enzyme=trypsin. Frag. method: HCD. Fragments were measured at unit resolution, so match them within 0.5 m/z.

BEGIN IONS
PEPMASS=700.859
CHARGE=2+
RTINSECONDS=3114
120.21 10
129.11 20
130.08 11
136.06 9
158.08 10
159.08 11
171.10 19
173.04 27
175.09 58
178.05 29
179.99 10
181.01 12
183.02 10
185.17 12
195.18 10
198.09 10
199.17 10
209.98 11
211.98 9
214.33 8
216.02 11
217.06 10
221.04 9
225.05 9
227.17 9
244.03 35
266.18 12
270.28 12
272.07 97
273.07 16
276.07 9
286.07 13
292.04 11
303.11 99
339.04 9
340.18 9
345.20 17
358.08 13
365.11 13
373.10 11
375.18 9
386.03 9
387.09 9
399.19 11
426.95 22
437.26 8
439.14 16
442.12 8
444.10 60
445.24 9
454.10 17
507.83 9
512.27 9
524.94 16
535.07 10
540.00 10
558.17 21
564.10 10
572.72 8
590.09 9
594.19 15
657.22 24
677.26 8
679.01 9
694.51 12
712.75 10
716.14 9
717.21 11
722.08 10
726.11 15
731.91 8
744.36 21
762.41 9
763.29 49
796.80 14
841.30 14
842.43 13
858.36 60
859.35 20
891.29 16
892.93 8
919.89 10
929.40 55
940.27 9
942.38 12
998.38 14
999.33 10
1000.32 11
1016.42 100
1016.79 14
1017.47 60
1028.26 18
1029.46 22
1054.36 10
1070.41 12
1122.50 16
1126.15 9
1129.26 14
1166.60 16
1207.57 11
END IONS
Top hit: (carb)-DLLSANSVNPATR
Confidence: 0.85
Also possible: none
Modifications: carbamylation on the N-terminus; Elemental formula: C57H97N19O22; Bond coverage: 11 of 12; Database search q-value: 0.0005; Observed mass: 1399.703 Da; Residues whose order the peaks leave open: S7-V8
What each peak is: 1016.42 y10 | 272.07 b2 | 444.10 y4 | 858.36 y8 | 175.09 y1 | 929.40 y9 | 244.03 a2 | 657.22 b6 or y6 | 744.36 y7 | 558.17 y5 | 859.35 y8 isotope | 454.10 b4-H2O | 841.30 y8-NH3 | 159.08 b1 | 1054.36 b10 | 445.24 y4 isotope | 276.07 y2